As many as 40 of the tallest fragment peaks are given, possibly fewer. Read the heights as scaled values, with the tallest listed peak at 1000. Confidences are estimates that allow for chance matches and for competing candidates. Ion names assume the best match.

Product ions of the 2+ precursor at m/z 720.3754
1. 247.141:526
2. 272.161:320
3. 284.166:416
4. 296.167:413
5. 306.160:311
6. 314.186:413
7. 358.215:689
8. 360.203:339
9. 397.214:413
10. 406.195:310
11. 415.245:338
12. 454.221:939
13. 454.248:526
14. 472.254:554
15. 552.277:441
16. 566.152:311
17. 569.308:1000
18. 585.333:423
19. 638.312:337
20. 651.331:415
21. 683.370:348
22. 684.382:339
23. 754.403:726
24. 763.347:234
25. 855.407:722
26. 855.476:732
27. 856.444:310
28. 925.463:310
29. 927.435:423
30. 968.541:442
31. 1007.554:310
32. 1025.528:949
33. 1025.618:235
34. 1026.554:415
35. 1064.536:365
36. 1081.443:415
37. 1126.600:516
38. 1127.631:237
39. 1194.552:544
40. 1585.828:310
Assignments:
| m/z | ion |
|---|---|
| 272.16 | int LTG |
| 296.17 | b3-H2O+ |
| 314.19 | b3+ |
| 358.22 | y3+ |
| 397.21 | b4-H2O+ |
| 454.22 | b5-H2O+ |
| 454.25 | y4-H2O+ |
| 472.25 | b5+ |
| 552.28 | y5-NH3+ |
| 569.31 | y5+ |
| 585.33 | b6+ |
| 683.37 | y6+ |
| 754.40 | y7+ |
| 855.41 | y8+ |
| 968.54 | b10+ |
| 1007.55 | y10-H2O+ |
| 1025.53 | y10+ |
| 1064.54 | b11-H2O+ |
| 1126.60 | y11+ |
Proposed sequence: [+42.0106]-ASLTGLTANPNPNK
Estimated probability: 90%
Alternative assignments: n/a
Precursor error: -3.7 ppm
Explained intensity: 57%
Bonds covered: 9 of 13
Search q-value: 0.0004
Measured neutral mass: 1438.736 Da

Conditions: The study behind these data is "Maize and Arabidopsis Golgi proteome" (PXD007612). Species in the dataset: Arabidopsis thaliana and Zea mays. Protein cleavage by trypsin. For these measurements the instrument was TripleTOF 5600.